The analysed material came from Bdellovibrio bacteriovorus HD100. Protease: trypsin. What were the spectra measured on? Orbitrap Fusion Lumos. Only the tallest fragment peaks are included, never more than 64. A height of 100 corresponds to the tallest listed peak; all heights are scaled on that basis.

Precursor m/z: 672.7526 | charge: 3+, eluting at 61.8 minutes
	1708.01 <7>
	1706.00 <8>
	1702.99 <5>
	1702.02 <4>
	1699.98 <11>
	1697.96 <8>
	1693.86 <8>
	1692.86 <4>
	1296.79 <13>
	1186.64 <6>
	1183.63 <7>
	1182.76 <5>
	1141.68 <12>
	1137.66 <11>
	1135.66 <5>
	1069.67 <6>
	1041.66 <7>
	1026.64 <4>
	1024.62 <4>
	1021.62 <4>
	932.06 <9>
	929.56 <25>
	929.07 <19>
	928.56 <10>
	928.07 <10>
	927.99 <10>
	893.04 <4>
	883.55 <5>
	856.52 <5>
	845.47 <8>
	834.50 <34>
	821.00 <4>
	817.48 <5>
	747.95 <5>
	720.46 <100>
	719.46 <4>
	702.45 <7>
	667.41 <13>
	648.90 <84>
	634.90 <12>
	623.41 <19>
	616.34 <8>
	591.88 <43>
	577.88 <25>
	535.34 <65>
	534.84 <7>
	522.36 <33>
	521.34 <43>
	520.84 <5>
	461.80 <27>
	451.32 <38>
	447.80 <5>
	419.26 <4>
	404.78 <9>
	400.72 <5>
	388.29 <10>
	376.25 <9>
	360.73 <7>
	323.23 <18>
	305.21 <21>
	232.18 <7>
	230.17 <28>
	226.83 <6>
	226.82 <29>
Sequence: (tmtpro)-AK(tmtpro)NFLNPTAK(tmtpro) (0.99)
Elemental formula: C74[13C]21H157N17[15N]6O23 | Calculated mass: 2015.2349 Da | Intensity explained: 55% | Bond coverage: 9 of 9 | Protein's organism: Bdellovibrio bacteriovorus | Observed mass: 2015.236 Da
Peak labels:
	1708.01 <7> <?>
	1706.00 <8> <?>
	1702.99 <5> <?>
	1702.02 <4> <?>
	1699.98 <11> <?>
	1697.96 <8> <?>
	1693.86 <8> <?>
	1692.86 <4> <?>
	1296.79 <13> <b6>
	1186.64 <6> <?>
	1183.63 <7> <?>
	1182.76 <5> <b5>
	1141.68 <12> <?>
	1137.66 <11> <?>
	1135.66 <5> <?>
	1069.67 <6> <b4>
	1041.66 <7> <a4>
	1026.64 <4> <?>
	1024.62 <4> <?>
	1021.62 <4> <?>
	932.06 <9> <?>
	929.56 <25> <?>
	929.07 <19> <?>
	928.56 <10> <?>
	928.07 <10> <?>
	927.99 <10> <?>
	893.04 <4> <?>
	883.55 <5> <?>
	856.52 <5> <?>
	845.47 <8> <?>
	834.50 <34> <y5>
	821.00 <4> <y9(2+)>
	817.48 <5> <y5-NH3>
	747.95 <5> <b8(2+)>
	720.46 <100> <y4>
	719.46 <4> <?>
	702.45 <7> <y4-H2O>
	667.41 <13> <?>
	648.90 <84> <b6(2+)>
	634.90 <12> <?>
	623.41 <19> <y3>
	616.34 <8> <?>
	591.88 <43> <b5(2+)>
	577.88 <25> <?>
	535.34 <65> <b4(2+)>
	534.84 <7> <?>
	522.36 <33> <y2>
	521.34 <43> <?>
	520.84 <5> <?>
	461.80 <27> <b3(2+)>
	451.32 <38> <y1>
	447.80 <5> <?>
	419.26 <4> <?>
	404.78 <9> <b2(2+)>
	400.72 <5> <?>
	388.29 <10> <?>
	376.25 <9> <b1>
	360.73 <7> <y4(2+)>
	323.23 <18> <?>
	305.21 <21> <tag ion>
	232.18 <7> <?>
	230.17 <28> <?>
	226.83 <6> <?>
	226.82 <29> <?>